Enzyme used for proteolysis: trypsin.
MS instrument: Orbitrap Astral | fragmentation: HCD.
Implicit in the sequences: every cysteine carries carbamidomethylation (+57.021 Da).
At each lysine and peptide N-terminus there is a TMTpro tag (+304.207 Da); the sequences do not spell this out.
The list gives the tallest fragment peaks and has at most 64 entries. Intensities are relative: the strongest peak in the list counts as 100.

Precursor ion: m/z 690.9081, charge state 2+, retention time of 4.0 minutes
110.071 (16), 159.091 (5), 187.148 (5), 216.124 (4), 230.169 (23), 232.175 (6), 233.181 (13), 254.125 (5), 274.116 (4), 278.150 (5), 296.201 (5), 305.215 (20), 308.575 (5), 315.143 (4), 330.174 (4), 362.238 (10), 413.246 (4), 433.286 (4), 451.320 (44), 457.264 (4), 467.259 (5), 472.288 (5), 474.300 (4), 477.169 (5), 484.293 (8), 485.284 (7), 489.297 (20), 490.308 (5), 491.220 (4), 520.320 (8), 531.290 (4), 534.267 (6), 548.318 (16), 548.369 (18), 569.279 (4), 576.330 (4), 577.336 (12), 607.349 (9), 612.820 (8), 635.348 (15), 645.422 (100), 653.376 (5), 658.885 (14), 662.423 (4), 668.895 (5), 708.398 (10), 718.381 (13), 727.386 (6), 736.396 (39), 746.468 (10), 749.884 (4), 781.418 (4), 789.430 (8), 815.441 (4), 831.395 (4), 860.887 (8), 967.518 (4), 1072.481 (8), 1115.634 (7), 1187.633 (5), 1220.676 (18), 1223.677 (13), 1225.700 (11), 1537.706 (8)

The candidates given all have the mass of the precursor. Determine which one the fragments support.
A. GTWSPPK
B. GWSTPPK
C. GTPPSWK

B, that is, GWSTPPK.

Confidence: 0.99
Assigned peaks: 645.422 is y3; 451.320 is y1; 736.396 is b4; 305.215 is tag ion; 548.369 is y2; 548.318 is b2; 635.348 is b3; 718.381 is b4-H2O; 746.468 is y4; 362.238 is b1; 708.398 is a4; 607.349 is a3; 520.320 is a2; 159.091 is immonium W; 274.116 is WS internal; 815.441 is b5-H2O